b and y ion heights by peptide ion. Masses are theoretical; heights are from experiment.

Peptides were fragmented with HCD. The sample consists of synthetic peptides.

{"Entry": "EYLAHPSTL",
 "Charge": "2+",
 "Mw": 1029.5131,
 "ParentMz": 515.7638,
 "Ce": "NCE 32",
 "mz": [132.102,233.150,293.113,320.182,369.711,406.197,417.234,477.234,554.293,614.293,625.330,711.346,738.414,798.378,901.478],
 "i": [75,37,24,5,3,3,100,3,21,8,48,1,63,2,6],
 "ion": ["y1","y2","b2","y3","y7++","b3","y4","b4","y5","b5","y6","b6","y7","b7","y8"]}

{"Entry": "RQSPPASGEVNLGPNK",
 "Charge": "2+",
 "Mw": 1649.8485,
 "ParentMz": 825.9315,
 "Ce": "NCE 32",
 "mz": [147.113,261.156,285.167,358.208,372.199,415.230,455.723,505.257,528.314,562.278,566.305,618.820,637.342,640.336,642.357,647.331,695.857,724.374,741.425,752.879,781.395,910.438,927.489,1009.506,1014.521,1123.549,1182.611,1236.633,1279.664,1293.655,1366.696,1494.755,1504.750],
 "i": [9,10,9,70,30,100,10,7,25,9,2,9,17,4,22,4,3,12,14,1,7,50,5,30,5,51,3,53,15,83,4,3,6],
 "ion": ["y1","y2","b2","y3","b3","y4","b9++","b10++","y5","b11++","b5","b12++","b6","y13++","y6","b13++","b14++","b7","y7","b15++","b8","b9","y9","b10","y10","b11","y12","b12","y13","b13","y14","y15","b15"]}

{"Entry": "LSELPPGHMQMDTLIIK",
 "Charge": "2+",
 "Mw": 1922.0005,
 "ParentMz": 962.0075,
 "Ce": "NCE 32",
 "mz": [147.113,201.123,260.197,330.166,373.281,443.250,486.365,540.303,587.413,611.291,615.323,668.805,692.360,719.329,740.886,831.436,833.480,961.539,962.476,1092.579,1221.575,1229.638,1286.660,1336.602,1383.712,1437.650,1480.765,1550.734],
 "i": [23,13,29,40,7,9,3,3,8,5,3,2,9,5,100,3,2,6,57,5,31,2,6,3,19,3,40,5],
 "ion": ["y1","b2","y2","b3","y3","b4","y4","b5","y5","b11++","y10++","b12++","y12++","b13++","y13++","b8","y7","y8","b9","y9","b11","y10","y11","b12","y12","b13","y13","b14"]}

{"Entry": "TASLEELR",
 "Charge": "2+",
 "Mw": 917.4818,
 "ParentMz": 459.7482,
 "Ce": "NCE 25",
 "mz": [173.092,175.119,260.124,273.648,288.203,330.190,373.208,373.706,409.224,417.246,502.251,546.288,631.293,659.372,744.377,746.404,817.441],
 "i": [49,2,9,1,6,1,1,6,2,9,1,31,1,17,1,100,6],
 "ion": ["b2","y1","b3","y4++","y2","y5++","b4","y6++","y7++","y3","b5","y4","b6","y5","b7","y6","y7"]}

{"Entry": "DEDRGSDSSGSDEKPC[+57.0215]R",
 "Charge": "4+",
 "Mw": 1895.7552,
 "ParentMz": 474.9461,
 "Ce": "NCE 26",
 "mz": [245.077,280.652,345.174,374.833,388.146,432.202,446.203,474.714,513.227,518.230,551.569,561.746,594.583,619.259,775.285],
 "i": [7,4,9,4,6,14,10,100,5,29,48,19,7,4,8],
 "ion": ["b2","y4++","y5++","y10+++","b7++","y3","y7++","y8++","y14+++","y9++","y15+++","y10++","y16+++","y11++","b7"]}

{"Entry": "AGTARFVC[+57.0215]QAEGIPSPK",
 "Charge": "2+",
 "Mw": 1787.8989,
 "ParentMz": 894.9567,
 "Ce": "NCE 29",
 "mz": [147.113,230.114,244.166,301.151,331.198,428.250,457.252,496.243,531.761,541.334,596.282,598.356,604.320,624.793,681.335,703.389,727.398,780.404,798.436,863.419,926.494,991.478,1062.515,1086.525,1185.593,1191.557,1248.579,1332.662,1361.663,1545.748,1559.800,1660.848],
 "i": [5,11,85,1,8,100,4,5,5,3,3,14,2,14,3,7,4,3,3,8,2,6,5,5,2,16,23,3,87,18,2,1],
 "ion": ["y1","b3","y2","b4","y3","y4","b5","b9++","b10++","y5","b11++","y6","b6","b12++","b13++","b7","y7","y14++","y8","b8","y9","b9","b10","y10","y11","b11","b12","y12","b13","b15","y14","y15"]}

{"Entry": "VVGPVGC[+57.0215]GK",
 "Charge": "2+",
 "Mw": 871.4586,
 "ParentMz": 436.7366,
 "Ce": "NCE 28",
 "mz": [147.113,199.144,204.134,256.166,260.631,309.157,337.668,353.218,364.165,387.202,421.186,520.255,617.308,674.329,773.397],
 "i": [2,19,1,3,1,12,10,1,3,2,16,9,10,100,11],
 "ion": ["y1","b2","y2","b3","y5++","y6++","y7++","b4","y3","y8++","y4","y5","y6","y7","y8"]}

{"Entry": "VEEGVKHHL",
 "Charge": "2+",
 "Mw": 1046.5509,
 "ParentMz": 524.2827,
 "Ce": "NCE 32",
 "mz": [132.102,229.118,269.161,321.676,345.706,358.161,406.220,410.227,415.182,458.735,474.749,514.251,534.315,633.383,642.346,690.405,779.405,819.447,916.464,948.490],
 "i": [3,100,70,4,17,9,48,43,15,21,58,7,32,10,5,50,8,74,4,28],
 "ion": ["y1","b2","y2","b6++","y6++","b3","y3","y7++","b4","b8++","y8++","b5","y4","y5","b6","y6","b7","y7","b8","y8"]}

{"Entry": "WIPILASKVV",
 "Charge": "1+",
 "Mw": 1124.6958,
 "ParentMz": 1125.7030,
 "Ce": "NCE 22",
 "mz": [503.319,510.307,616.403,623.392,694.429,781.461,826.540,909.556,1008.624],
 "i": [8,4,12,10,22,18,56,54,100],
 "ion": ["y5","b4","y6","b5","b6","b7","y8","b8","b9"]}

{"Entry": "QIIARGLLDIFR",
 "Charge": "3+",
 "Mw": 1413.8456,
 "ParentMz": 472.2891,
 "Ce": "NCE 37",
 "mz": [175.119,218.139,242.150,322.187,332.195,355.234,435.271,495.298,530.817,547.340,550.298,587.359,639.394,643.901,663.382,752.478,776.466,833.488,980.589],
 "i": [38,1,2,19,1,1,67,7,42,2,47,100,1,11,20,1,3,16,1],
 "ion": ["y1","y3++","b2","y2","y5++","b3","y3","y8++","y9++","b10++","y4","y10++","b6","y11++","y5","b7","y6","y7","b9"]}

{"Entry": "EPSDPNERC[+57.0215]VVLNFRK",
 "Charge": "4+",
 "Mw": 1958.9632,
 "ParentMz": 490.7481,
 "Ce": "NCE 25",
 "mz": [147.113,282.666,339.208,388.742,397.897,440.912,450.282,478.926,511.277,549.619,564.325,578.630,660.864,677.409,717.885,766.412,776.478],
 "i": [1,1,2,1,1,1,1,2,100,11,4,26,1,6,3,9,2],
 "ion": ["y1","y4++","y5++","y6++","y9+++","y10+++","y3","y11+++","y12+++","y13+++","y4","y14+++","y10++","y5","y11++","y12++","y6"]}

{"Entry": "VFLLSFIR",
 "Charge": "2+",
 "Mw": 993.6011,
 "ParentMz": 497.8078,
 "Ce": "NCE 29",
 "mz": [175.119,247.144,288.203,360.228,435.271,448.274,522.303,635.388,748.472,895.540],
 "i": [6,56,1,14,6,1,46,63,100,20],
 "ion": ["y1","b2","y2","b3","y3","y7++","y4","y5","y6","y7"]}

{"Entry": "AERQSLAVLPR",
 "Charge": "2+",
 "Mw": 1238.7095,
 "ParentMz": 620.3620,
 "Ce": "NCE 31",
 "mz": [175.119,201.087,272.172,357.188,385.256,484.324,485.247,520.322,555.361,668.445,755.477,756.400,855.468,883.536,968.552,1065.605],
 "i": [27,17,43,32,23,12,3,100,32,14,36,19,59,53,77,10],
 "ion": ["y1","b2","y2","b3","y3","y4","b4","y9++","y5","y6","y7","b7","b8","y8","b9","b10"]}